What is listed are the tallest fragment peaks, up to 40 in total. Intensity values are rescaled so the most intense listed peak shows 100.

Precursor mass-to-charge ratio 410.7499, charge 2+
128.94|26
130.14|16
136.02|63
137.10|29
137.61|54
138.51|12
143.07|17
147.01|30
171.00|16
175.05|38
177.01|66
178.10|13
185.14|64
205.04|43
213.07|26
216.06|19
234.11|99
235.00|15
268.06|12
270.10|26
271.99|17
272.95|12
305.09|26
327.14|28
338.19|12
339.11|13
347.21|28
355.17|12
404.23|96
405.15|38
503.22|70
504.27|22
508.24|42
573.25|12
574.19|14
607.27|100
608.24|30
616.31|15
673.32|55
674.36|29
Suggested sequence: FGLVGLSK (very high, 99%)
PTMs: none
Elemental formula: C39H65N9O10
Calculated monoisotopic mass: 819.4854 Da
Precursor error: -0.2 ppm
Intensity explained: 40%
Bond coverage: 7 of 7
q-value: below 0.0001
Observed mass: 819.485 Da
Residues the ladder does not order: none
Peak identities: 147.01 (y1) | 234.11 (y2) | 347.21 (y3) | 404.23 (y4) | 503.22 (y5) | 616.31 (y6) | 673.32 (y7) | 205.04 (b2) | 216.06 (y2-H2O) | 177.01 (a2) | 504.27 (y5+i)

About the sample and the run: Species sampled: Trichodesmium erythraeum IMS101. The sample: strain: IMS101. Digest: trypsin. Instrument of acquisition: Orbitrap Fusion. The fragment scans are low resolution (about ±0.5 m/z).